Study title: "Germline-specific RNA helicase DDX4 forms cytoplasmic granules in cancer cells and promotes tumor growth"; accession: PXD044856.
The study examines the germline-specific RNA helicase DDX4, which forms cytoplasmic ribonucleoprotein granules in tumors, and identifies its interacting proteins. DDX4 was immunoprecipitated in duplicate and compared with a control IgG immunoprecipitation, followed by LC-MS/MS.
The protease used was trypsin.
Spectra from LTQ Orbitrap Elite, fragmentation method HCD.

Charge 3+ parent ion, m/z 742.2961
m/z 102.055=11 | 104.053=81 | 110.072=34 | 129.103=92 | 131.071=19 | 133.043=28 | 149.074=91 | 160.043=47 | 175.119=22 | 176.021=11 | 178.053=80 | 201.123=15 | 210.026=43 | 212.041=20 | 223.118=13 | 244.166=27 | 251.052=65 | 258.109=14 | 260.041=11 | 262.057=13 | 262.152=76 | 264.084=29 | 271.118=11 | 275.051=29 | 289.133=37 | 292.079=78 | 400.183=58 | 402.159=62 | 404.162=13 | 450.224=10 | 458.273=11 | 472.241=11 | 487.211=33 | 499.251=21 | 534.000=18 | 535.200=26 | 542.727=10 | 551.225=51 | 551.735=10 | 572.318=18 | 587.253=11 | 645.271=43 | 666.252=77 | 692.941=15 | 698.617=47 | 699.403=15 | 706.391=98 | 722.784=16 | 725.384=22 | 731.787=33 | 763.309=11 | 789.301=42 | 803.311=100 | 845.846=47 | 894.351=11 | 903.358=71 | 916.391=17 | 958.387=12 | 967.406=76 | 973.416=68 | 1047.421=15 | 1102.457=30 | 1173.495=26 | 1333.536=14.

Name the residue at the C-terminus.
Arginine, R.

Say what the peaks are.
102.055 E immonium | 104.053 M immonium | 110.072 H immonium | 133.043 C(cam) immonium | 175.119 y1 | 258.109 internal AEG | 262.152 y2 | 264.084 a2 | 289.133 internal C(cam)K | 292.079 b2 | 402.159 y6++ | 404.162 internal C(cam)KD | 472.241 internal KDLD | 487.211 y8++ | 535.200 b4 | 542.727 y9-H2O++ | 551.225 y4 | 551.735 y9++ | 587.253 y10++ | 645.271 y16+++ | 666.252 y5 | 698.617 y17+++ | 722.784 y12-H2O++ | 731.787 y12++ | 763.309 b6 | 789.301 y13++ | 803.311 y6 | 845.846 y14++ | 894.351 y15-H2O++ | 903.358 y15++ | 916.391 y7 | 967.406 y16++ | 973.416 y8 | 1047.421 y17++ | 1102.457 y9 | 1173.495 y10 | 1333.536 y11

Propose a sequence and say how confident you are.
1) MC(cam)KDLDEC(cam)AEGLHDC(cam)ESR [99%]